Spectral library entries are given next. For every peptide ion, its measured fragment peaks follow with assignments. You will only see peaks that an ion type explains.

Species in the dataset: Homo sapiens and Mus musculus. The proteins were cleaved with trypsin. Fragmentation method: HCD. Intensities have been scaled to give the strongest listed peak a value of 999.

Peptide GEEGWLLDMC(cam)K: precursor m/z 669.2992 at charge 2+
102.056 298 immonium E
104.053 175 immonium M
129.102 477 y1-H2O
130.086 241 y1-NH3
133.043 168 immonium C(cam)
147.113 460 y1
159.077 822 a2
159.092 471 immonium W
187.071 999 b2
307.144 542 y2
438.185 394 y3
553.211 563 y4
666.294 586 y5
779.378 711 y6
965.464 208 y7
1022.475 346 y8
1151.530 129 y9
Assignment confidence: 99%